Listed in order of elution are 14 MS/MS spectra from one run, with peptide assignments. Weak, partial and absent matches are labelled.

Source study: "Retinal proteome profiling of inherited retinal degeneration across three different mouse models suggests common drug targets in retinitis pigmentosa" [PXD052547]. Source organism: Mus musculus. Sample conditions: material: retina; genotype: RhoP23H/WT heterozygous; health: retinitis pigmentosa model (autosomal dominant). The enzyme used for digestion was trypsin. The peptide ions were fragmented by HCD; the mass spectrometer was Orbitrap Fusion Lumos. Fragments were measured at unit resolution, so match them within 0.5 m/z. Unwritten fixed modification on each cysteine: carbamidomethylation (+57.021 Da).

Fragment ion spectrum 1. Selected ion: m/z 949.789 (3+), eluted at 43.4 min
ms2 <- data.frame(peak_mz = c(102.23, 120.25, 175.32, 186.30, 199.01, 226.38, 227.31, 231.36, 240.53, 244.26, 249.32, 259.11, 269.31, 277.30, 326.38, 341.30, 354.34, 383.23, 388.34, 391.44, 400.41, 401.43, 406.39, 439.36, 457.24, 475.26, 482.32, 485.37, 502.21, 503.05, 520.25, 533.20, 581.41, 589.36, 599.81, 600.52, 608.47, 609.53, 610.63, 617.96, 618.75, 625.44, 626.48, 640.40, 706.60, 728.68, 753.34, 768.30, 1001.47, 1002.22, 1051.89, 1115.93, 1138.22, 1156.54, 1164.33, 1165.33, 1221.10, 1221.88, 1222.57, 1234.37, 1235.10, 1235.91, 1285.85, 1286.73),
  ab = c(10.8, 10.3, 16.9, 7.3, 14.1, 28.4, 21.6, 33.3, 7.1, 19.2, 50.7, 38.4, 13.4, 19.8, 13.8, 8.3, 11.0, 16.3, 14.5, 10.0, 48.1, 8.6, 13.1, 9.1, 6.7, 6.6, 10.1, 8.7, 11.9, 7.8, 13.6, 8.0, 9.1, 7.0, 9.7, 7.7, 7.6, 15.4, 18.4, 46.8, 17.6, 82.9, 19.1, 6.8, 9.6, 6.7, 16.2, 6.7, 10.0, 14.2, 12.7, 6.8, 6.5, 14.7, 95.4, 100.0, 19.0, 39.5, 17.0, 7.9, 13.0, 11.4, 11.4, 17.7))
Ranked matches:
#1 EFENPEVPREEQQPQQQQPQPQR selected as M+1 | 80%
Annotation:
102.23 a1
120.25 imm(F)
175.32 y1
249.32 a2
277.30 b2
388.34 b3-H2O
400.41 y3
401.43 y3+i
406.39 b3
520.25 b4
589.36 a5
600.52 b5-NH3
608.47 y5-NH3
617.96 y10^2
625.44 y5
626.48 y5+i
1001.47 y16^2
1115.93 y18^2
1164.33 y19^2
1221.10 y20^2
1285.85 y21^2

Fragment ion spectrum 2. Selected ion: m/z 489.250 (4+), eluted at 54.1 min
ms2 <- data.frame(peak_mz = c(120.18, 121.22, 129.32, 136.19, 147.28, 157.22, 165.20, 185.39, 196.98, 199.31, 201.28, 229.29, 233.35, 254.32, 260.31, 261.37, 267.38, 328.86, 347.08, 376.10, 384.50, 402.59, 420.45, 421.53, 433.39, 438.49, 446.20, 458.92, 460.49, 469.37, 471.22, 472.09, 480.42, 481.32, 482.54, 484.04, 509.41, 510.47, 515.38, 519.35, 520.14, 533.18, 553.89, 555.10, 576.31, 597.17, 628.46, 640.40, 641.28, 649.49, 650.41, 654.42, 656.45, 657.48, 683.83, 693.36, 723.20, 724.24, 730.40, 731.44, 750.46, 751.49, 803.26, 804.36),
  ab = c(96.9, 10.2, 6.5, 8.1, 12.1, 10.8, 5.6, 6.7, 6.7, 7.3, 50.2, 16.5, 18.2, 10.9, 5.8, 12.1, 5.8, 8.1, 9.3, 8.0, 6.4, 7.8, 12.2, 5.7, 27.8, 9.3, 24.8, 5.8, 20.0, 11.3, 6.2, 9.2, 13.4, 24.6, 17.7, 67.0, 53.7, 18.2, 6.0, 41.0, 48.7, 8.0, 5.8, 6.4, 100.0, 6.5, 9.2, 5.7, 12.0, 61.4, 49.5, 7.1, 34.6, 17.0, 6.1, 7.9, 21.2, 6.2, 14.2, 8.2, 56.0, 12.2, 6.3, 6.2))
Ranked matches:
#1 RPPSAFFLFCSEN(+0.98)RPK | 75%
#2 RPPSAFFLFCSENRPK selected as M+1 | 15%
Source protein: High mobility group protein B2 (Hmgb2, P30681)
Annotation, taking the likeliest candidate:
120.18 imm(F)
147.28 y1
254.32 b2
328.86 b6^2
347.08 y8^3
446.20 y7^2
458.92 b8^2
481.32 a5
509.41 b5
510.47 b5+i
515.38 y4
520.14 y8^2
576.31 y9^2
723.20 y11^2
803.26 b7

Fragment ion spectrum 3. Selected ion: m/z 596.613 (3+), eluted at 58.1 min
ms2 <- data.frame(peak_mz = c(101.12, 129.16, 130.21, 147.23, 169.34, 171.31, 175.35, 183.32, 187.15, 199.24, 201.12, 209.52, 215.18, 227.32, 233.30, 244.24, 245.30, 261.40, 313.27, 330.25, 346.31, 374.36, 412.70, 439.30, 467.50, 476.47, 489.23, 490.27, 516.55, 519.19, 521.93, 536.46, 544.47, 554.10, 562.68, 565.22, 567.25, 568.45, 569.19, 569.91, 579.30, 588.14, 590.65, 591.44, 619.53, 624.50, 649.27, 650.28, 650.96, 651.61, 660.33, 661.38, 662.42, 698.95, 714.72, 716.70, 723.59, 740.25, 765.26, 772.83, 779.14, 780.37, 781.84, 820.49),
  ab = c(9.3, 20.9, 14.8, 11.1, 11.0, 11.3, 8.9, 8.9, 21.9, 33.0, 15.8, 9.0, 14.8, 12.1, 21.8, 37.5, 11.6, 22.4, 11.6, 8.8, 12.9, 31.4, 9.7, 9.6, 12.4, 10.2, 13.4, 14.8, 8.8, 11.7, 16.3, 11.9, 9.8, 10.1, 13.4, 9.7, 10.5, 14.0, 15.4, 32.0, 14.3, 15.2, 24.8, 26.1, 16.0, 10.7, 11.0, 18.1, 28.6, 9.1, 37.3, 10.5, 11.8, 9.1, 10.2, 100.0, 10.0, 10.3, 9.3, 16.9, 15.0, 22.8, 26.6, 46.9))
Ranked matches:
#1 GADIMYTGTLDCWRK selected as M+1 | 70%
#2 GADIMYTGTLDCWR(+0.98)K | 10%
A deamidated peptide is hard to tell from a heavier isotope of the unmodified one.
Annotation, taking the likeliest candidate:
101.12 a2
129.16 b2
147.23 y1
244.24 b3
489.23 y3
569.19 y9^2
569.91 b11^2
590.65 prec-H2O^3
649.27 y4

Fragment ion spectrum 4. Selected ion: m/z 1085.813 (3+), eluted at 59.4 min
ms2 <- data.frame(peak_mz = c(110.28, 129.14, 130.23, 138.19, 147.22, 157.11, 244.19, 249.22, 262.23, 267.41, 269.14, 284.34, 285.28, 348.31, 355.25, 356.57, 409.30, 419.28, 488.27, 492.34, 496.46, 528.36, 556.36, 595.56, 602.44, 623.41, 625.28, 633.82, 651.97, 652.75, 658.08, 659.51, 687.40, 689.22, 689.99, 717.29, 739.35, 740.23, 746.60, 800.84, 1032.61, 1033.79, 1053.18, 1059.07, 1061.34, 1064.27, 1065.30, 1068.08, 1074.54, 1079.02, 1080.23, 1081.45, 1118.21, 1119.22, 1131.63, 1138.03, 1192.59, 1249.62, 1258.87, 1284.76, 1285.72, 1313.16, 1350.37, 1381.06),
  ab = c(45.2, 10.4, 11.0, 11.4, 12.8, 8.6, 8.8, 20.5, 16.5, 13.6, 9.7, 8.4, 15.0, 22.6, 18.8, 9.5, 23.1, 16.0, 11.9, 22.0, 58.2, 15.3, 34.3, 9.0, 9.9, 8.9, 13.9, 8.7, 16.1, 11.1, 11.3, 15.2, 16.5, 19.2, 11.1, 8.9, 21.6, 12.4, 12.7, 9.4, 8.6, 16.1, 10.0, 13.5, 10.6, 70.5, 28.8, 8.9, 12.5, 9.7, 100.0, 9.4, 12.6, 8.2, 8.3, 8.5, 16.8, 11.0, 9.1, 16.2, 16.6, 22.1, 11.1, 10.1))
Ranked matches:
#1 M(+15.99)TVAHMWFDNQIHEADTTENQSGVSFDK selected as M+1 | 70%
#2 M(+15.99)TVAHMWFDNQIHEADTTENQ(+0.98)SGVSFDK | 5%
#3 M(+15.99)TVAHMWFDNQIHEADTTEN(+0.98)QSGVSFDK | 5%
Annotation, taking the likeliest candidate:
110.28 imm(H)
147.22 y1
244.19 y2-H2O
249.22 b2
262.23 y2
348.31 b3
409.30 y3
419.28 b4
496.46 y4
528.36 a5
556.36 b5
625.28 b10^2
687.40 b6
739.35 y7
740.23 y7+i
1064.27 b18-H2O^2
1118.21 y20^2
1249.62 b10
1258.87 b21^2
1284.76 y22^2
1350.37 y23^2

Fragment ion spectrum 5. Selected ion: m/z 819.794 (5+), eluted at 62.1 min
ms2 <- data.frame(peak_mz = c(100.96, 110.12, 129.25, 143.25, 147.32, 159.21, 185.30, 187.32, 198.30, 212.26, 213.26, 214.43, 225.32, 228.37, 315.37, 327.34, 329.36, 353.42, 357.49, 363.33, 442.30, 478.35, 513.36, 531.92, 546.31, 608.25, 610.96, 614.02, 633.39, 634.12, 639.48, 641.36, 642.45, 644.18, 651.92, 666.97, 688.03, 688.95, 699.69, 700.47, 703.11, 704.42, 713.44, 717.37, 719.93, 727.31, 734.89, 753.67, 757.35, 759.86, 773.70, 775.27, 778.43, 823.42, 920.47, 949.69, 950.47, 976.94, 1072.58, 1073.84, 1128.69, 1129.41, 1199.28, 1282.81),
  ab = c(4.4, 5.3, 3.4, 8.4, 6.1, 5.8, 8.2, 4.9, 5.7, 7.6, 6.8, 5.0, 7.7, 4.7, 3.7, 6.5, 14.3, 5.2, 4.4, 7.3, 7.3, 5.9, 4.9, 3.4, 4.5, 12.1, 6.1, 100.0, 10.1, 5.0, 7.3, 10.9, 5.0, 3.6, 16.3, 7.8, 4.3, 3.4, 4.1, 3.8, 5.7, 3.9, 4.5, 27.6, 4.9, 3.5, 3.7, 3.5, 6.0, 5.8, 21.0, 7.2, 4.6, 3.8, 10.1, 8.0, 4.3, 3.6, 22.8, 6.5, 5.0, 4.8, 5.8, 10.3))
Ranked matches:
#1 LVLGTHTSDEQN(+0.98)HLVIASVQLPNDDAQFDASHYDSEK | 35%
#2 LVLGTHTSDEQ(+0.98)NHLVIASVQLPNDDAQFDASHYDSEK | 25%
#3 LVLGTHTSDEQNHLVIASVQLPNDDAQ(+0.98)FDASHYDSEK | 15%
The site of the modification is ambiguous.
Annotation, taking the likeliest candidate:
110.12 imm(H)
129.25 y1-H2O
147.32 y1
185.30 a2
363.33 y3
478.35 y4
614.02 y16^3
641.36 y5
642.45 y5+i
704.42 b7-H2O
717.37 b13^2
778.43 y6
1072.58 b20^2
1129.41 b21^2

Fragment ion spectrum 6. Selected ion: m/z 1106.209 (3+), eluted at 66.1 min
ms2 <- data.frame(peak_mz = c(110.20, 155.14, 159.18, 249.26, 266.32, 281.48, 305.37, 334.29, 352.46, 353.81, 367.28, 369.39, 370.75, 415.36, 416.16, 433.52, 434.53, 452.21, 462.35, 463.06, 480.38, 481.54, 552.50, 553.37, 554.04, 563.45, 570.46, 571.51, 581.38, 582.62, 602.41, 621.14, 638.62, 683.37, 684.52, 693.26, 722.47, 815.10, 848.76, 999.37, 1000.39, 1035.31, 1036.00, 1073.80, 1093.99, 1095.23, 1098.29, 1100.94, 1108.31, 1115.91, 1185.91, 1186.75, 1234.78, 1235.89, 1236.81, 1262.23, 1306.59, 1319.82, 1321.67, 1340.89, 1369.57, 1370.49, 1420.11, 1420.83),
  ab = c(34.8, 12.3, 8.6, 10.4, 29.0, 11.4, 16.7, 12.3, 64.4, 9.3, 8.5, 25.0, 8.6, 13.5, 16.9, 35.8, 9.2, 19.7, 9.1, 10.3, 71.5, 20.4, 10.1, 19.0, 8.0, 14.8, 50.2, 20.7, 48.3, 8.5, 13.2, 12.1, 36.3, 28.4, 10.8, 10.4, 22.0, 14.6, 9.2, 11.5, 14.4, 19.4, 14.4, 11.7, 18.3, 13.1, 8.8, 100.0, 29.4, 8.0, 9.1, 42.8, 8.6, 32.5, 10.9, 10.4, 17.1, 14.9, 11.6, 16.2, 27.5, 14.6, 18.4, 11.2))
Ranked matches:
#1 VDHQTGPIVWGEPGTNGQHAFYQ(+0.98)LIHQGTK | 85%
Backbone bonds with an ion: 15 of 29
Source protein: Glucose-6-phosphate isomerase (Gpi, P06745)
Annotation:
110.20 imm(H)
159.18 imm(W)
305.37 y3
334.29 b3-H2O
352.46 b3
415.36 y4-H2O
433.52 y4
434.53 y4+i
462.35 b4-H2O
480.38 b4
481.54 b4+i
552.50 y5-H2O
553.37 y5-NH3 or a5
563.45 b5-H2O
570.46 y5
571.51 y5+i
581.38 b5
638.62 b6
683.37 y6
684.52 y6+i
815.10 y14^2
848.76 b8
1035.31 y28^3
1185.91 y21^2
1235.89 y10
1236.81 y10+i
1306.59 y11
1319.82 b12

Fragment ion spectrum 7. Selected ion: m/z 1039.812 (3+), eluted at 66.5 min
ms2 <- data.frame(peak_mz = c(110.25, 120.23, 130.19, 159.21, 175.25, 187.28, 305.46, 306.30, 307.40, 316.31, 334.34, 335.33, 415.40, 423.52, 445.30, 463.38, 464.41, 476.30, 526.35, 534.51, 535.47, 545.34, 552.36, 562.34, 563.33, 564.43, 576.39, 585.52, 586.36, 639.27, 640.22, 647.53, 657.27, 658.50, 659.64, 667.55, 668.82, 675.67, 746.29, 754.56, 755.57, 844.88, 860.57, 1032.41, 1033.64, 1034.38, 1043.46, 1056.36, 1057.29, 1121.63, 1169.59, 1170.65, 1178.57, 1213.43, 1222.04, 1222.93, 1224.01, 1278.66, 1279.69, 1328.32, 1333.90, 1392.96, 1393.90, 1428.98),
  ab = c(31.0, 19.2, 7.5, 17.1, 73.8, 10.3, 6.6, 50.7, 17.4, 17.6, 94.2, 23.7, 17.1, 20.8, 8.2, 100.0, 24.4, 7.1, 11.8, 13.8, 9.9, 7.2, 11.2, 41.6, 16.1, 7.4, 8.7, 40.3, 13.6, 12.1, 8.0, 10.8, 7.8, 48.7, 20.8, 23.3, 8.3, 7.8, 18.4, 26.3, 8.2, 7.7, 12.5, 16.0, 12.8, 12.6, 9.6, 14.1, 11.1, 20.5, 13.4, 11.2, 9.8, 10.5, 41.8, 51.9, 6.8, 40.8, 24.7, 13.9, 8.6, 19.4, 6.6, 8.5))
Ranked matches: no peptide assigned

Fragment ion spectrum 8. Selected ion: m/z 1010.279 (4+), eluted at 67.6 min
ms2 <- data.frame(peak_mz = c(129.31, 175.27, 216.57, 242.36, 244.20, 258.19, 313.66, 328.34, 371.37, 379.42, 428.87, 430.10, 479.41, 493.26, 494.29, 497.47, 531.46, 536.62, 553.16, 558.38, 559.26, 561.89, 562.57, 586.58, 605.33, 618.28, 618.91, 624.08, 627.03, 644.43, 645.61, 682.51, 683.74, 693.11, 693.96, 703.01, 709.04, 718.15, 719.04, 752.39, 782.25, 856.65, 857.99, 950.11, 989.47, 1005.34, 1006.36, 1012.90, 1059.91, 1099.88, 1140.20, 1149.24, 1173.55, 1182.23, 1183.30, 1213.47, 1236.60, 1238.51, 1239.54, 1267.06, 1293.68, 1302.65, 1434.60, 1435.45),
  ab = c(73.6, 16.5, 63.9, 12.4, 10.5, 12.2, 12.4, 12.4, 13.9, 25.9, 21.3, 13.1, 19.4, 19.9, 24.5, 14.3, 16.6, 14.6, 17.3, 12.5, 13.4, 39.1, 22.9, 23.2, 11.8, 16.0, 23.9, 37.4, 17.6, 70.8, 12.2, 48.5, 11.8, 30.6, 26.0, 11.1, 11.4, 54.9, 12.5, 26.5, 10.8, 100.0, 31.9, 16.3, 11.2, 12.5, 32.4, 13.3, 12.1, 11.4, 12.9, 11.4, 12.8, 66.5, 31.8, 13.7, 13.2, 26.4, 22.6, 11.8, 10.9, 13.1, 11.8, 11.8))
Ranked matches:
#1 KLHDEEIQELQAQIQEQHVQ(+0.98)IDVDVSKPDLTAALR | 25%
#2 KLHDEEIQELQAQIQEQHVQIDVDVSKPDLTAALR selected as M+1 | 20%
#3 KLHDEEIQELQAQIQ(+0.98)EQHVQIDVDVSKPDLTAALR | 15%
#4 KLHDEEIQELQAQIQEQ(+0.98)HVQIDVDVSKPDLTAALR | 15%
Annotation, taking the likeliest candidate:
175.27 y1
242.36 b2
379.42 b3
428.87 y8^2
494.29 b4
497.47 b8^2
531.46 y5
536.62 y10^2
561.89 b9^2
605.33 b5-H2O
618.28 b10^2
644.43 y6
645.61 y6+i
682.51 b11^2
693.11 y13^2
703.01 y19^3
718.15 b12^2
752.39 b6
856.65 y8
989.47 y18^2
1099.88 b18^2
1140.20 b19-H2O^2
1149.24 b19^2
1182.23 y21^2
1293.68 y23-H2O^2
1302.65 y23^2
1434.60 b24^2 or b12

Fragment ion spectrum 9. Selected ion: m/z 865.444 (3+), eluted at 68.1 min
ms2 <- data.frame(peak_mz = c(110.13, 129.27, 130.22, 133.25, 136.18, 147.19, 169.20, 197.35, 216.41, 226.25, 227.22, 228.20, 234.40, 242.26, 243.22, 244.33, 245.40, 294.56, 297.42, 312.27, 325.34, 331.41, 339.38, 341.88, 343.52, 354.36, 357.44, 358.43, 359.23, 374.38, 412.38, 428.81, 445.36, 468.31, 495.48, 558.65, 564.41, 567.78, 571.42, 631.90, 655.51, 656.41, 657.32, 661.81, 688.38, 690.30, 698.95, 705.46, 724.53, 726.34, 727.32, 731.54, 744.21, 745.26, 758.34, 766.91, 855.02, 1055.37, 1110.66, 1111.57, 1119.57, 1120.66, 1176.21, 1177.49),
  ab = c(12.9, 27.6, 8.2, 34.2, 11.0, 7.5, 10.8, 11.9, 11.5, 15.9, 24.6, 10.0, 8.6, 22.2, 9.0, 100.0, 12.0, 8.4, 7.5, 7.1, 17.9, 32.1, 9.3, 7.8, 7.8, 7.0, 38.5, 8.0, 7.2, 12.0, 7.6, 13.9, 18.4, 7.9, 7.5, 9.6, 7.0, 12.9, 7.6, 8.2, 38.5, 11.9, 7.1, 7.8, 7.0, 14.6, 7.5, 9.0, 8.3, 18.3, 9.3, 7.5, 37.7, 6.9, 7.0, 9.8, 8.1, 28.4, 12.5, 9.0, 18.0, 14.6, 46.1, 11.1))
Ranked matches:
#1 DQLQTFSEEHPVLLTEAPLNPSK selected as M+1 | 75%
#2 DQLQ(+0.98)TFSEEHPVLLTEAPLNPSK | 10%
A deamidated peptide is hard to tell from a heavier isotope of the unmodified one.
Source protein: Beta-centractin (Actr1b, Q8R5C5)
Annotation, taking the likeliest candidate:
110.13 imm(H)
129.27 y1-H2O
147.19 y1
216.41 y2-H2O or a2
226.25 b2-H2O
227.22 b2-NH3
234.40 y2
244.33 b2
331.41 y3
339.38 b3-H2O
357.44 b3
358.43 b3+i
445.36 y4
468.31 b4-NH3
558.65 y5
655.51 y6
656.41 y6+i
690.30 y13^2
705.46 a6
726.34 y7
727.32 y7+i
1055.37 y19^2
1119.57 y20^2

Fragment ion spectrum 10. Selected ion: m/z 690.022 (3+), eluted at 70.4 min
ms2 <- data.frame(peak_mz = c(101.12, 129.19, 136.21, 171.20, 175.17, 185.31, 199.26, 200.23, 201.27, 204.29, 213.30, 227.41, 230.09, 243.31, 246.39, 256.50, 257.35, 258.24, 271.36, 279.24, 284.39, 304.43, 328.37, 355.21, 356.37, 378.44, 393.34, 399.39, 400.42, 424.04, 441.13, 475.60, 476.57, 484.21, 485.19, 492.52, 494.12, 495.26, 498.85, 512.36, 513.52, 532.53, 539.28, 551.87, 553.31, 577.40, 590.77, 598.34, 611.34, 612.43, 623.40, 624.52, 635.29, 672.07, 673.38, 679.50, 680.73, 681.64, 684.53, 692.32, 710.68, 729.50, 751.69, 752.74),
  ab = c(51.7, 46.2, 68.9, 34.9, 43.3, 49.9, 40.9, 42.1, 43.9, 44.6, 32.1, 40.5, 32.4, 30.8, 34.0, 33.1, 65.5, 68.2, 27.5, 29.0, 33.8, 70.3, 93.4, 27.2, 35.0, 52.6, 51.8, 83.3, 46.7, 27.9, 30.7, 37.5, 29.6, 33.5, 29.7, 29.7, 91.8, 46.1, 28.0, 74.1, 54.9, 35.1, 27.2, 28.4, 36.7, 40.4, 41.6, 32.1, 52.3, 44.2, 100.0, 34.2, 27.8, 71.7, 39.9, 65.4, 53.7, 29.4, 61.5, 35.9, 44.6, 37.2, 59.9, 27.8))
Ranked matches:
#1 GAQAAIVVYDITNQETFAR selected as M+1 | 50%
#2 GAQAAIVVYDITN(+0.98)QETFAR | 25%
#3 GAQAAIVVYDITNQ(+0.98)ETFAR | 15%
Source protein: Ras-related protein Rab-5B (Rab5b, P61021)
Annotation, taking the likeliest candidate:
101.12 a2
129.19 b2
136.21 imm(Y)
175.17 y1
246.39 y2
257.35 b3
328.37 b4
393.34 y3
399.39 b5
512.36 b6
611.34 b7
623.40 y5
624.52 y5+i
679.50 y11^2
710.68 b8
751.69 y6
752.74 y6+i

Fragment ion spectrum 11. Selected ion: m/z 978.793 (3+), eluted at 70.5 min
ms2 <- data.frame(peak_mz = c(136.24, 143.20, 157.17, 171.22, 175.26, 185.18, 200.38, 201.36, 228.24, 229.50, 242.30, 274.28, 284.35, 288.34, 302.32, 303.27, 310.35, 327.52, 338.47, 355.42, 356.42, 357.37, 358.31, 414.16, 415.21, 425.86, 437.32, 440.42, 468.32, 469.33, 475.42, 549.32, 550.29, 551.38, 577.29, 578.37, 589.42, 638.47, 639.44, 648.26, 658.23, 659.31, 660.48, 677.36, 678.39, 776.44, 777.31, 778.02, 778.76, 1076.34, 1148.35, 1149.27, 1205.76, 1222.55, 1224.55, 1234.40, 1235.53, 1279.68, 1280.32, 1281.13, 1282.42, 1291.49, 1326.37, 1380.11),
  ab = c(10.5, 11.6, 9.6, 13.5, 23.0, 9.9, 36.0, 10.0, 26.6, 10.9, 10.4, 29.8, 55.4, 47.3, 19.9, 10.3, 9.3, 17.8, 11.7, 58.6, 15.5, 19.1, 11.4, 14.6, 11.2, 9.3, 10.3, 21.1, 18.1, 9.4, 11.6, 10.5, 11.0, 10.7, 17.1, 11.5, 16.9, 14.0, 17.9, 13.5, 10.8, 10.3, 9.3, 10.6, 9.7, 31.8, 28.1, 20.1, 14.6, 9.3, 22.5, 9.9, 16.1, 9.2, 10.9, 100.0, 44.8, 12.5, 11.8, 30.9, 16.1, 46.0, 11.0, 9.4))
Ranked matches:
#1 GLLALGDYMNVQCHACIGGTN(+0.98)VGEDIR | 55%
#2 GLLALGDYMN(+0.98)VQCHACIGGTNVGEDIR | 5%
The site of the modification is ambiguous.
Annotation, taking the likeliest candidate:
136.24 imm(Y)
143.20 a2
171.22 b2
175.26 y1
284.35 b3
288.34 y2
355.42 b4
356.42 b4+i
440.42 a5
589.42 y5
778.02 b14-H2O^2
1148.35 y20^2
1205.76 y21^2
1234.40 y22^2
1326.37 y24^2

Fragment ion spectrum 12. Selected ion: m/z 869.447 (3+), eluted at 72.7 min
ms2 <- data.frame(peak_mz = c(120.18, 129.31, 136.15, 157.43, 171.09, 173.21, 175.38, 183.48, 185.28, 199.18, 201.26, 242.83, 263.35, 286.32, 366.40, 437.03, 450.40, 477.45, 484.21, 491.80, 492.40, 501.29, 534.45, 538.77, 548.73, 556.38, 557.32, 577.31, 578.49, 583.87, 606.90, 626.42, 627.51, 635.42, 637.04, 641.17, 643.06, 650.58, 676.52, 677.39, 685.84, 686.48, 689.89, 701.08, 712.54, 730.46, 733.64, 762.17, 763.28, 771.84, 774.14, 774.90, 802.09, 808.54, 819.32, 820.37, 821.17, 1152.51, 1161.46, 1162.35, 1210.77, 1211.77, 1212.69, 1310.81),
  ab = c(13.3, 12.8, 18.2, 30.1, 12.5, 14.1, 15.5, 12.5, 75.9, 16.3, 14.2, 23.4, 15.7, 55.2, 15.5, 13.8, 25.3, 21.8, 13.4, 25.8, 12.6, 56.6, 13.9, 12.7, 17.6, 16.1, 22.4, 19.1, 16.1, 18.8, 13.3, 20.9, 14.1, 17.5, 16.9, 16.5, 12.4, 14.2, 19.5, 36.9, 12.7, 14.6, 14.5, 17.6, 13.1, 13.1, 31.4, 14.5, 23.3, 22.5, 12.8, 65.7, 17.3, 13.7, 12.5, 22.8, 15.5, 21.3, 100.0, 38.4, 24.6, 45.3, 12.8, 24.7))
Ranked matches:
#1 LATPTYGDLN(+0.98)HLVSATMSGVTTSLR | 35%
Annotation:
136.15 imm(Y)
175.38 y1
185.28 b2
286.32 b3
577.31 y5
635.42 y18^3
676.52 y6
686.48 b7-H2O
733.64 y7
808.54 y23^3
1161.46 y22^2
1210.77 y12
1211.77 y23^2

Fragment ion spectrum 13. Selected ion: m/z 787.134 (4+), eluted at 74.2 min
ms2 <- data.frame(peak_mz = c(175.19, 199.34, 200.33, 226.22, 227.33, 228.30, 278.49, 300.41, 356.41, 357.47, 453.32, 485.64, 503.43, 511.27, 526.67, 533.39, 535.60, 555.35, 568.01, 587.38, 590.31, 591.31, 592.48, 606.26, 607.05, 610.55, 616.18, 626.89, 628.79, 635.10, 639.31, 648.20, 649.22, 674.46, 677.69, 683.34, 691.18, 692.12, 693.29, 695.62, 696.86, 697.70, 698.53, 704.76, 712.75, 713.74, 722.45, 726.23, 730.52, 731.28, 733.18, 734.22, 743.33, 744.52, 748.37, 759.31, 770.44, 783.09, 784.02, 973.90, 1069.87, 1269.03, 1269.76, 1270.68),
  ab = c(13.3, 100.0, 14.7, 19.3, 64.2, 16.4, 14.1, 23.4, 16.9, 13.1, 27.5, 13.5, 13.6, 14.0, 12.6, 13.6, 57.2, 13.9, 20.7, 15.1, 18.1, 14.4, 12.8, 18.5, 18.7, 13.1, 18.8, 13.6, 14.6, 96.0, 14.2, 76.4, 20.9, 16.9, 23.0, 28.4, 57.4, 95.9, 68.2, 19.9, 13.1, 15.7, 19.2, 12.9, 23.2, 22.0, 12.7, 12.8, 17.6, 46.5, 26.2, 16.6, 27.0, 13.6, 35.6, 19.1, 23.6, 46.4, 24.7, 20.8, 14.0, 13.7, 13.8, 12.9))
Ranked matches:
#1 LLEM(+15.99)NLMHAPQVADAILGNQ(+0.98)MFTHYDR | 35%
#2 LLEMNLM(+15.99)HAPQVADAILGNQMFTHYDR selected as M+1 | 30%
#3 LLEMNLM(+15.99)HAPQVADAILGN(+0.98)QMFTHYDR | 15%
#4 LLEMNLM(+15.99)HAPQVADAILGNQ(+0.98)MFTHYDR | 15%
Annotation, taking the likeliest candidate:
175.19 y1
199.34 a2
227.33 b2
356.41 b3
453.32 y3
503.43 b4
535.60 b9^2
590.31 y4
607.05 y9^2
648.20 b11^2
674.46 y5-NH3
691.18 y5
692.12 y11^2
697.70 b12^2
730.52 b6
733.18 b13^2
748.37 y12^2
783.09 prec-H2O^4
1269.76 y10 or b23-H2O^2

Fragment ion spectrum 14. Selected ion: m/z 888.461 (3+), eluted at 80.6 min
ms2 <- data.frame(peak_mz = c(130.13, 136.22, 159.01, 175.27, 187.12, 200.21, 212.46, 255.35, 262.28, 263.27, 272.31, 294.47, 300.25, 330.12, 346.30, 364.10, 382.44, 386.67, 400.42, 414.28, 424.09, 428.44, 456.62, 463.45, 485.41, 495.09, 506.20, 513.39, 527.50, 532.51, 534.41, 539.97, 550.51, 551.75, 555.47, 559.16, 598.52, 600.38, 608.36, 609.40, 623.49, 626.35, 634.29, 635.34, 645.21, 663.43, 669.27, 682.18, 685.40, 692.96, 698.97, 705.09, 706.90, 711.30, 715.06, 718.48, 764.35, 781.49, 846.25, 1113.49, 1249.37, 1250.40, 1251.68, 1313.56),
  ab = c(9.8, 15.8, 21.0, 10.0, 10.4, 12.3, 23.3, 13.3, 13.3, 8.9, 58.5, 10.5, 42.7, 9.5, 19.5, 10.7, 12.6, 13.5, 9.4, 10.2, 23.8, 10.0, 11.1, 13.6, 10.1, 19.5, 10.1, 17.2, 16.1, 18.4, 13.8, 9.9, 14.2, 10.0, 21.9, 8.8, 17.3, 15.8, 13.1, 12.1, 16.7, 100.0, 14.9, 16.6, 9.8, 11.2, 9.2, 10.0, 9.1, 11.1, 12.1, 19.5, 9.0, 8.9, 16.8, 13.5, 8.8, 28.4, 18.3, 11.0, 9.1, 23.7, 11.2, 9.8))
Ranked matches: unassigned